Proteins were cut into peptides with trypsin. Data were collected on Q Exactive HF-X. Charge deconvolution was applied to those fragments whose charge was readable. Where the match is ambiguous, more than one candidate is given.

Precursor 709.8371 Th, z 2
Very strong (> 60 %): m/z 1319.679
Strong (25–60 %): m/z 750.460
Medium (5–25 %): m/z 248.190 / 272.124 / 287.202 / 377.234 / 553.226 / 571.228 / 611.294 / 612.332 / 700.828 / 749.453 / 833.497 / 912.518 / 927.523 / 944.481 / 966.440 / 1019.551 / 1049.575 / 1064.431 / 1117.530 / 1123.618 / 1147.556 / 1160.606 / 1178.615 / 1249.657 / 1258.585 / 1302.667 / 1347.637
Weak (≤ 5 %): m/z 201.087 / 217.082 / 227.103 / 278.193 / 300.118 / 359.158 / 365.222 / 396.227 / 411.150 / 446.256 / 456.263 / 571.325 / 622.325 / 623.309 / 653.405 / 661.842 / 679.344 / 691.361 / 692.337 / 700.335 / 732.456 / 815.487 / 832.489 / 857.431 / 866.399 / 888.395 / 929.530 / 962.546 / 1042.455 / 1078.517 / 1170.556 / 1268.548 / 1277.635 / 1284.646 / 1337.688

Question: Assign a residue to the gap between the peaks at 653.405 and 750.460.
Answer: Here the gap is 97.055, a match for proline (P) with its residue mass of 97.053.

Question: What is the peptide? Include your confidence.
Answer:
1. AAESET(ph)PGK(+4)SPEK(+4) 0.99

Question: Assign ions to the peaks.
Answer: 272.124 = b3, 287.202 = int. PGK(+4), 359.158 = b4, 377.234 = y3, 446.256 = y4-H2O, 571.228 = b6-H3PO4, 653.405 = y6, 700.828 = parent-H2O++, 732.456 = y7-H2O, 750.460 = y7, 833.497 = y8-H3PO4, 857.431 = b9-H3PO4, 944.481 = b10-H3PO4, 962.546 = y9-H3PO4, 1042.455 = b10, 1049.575 = y10-H3PO4, 1147.556 = y10, 1170.556 = b12-H3PO4, 1178.615 = y11-H3PO4, 1249.657 = y12-H3PO4, 1258.585 = y11-H2O, 1268.548 = b12, 1347.637 = y12

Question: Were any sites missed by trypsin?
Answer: It has none.